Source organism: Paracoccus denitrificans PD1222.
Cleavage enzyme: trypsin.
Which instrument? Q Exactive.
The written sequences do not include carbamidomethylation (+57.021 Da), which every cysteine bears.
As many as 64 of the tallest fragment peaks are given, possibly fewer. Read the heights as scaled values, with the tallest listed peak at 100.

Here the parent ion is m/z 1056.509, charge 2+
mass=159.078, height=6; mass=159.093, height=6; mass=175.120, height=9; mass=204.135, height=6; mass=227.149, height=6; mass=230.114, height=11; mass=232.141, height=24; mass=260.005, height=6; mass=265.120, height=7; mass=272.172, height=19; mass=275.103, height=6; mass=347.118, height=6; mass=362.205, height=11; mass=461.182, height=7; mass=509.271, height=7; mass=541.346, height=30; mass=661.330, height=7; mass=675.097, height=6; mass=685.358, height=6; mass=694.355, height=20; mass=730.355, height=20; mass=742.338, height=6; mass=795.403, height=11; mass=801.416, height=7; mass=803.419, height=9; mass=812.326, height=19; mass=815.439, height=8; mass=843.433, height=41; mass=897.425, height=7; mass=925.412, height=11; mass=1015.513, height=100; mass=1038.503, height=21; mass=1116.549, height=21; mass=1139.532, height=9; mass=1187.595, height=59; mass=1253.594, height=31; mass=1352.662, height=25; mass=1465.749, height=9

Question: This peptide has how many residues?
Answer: A total of 21 residues.

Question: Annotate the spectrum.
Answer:
mz,ion
204.135,y2 +GK
362.205,y4 +GT
509.271,y5 +F
694.355,y8 +GGA
795.403,y9 +T
1038.503,y11 +GW
1253.594,y13 +NT
1352.662,y14 +V
1465.749,y15 +L
159.078,b2 +TG
230.114,b3 +A
461.182,b5 +AC
897.425,y17-H2O++
742.338,b7-H2O
159.093,W immonium

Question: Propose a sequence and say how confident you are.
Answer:
1. TGAACWLVNTGWTGGAFGTGK | 90%

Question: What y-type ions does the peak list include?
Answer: y2, y4, y5, y8, y9, y11, y13, y14 and y15.

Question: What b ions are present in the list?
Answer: b2, b3 and b5.

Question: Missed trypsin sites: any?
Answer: None present.

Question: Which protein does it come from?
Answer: Phosphoenolpyruvate carboxykinase (ATP) (pckA, A1B5Z2), residues 422 to 442.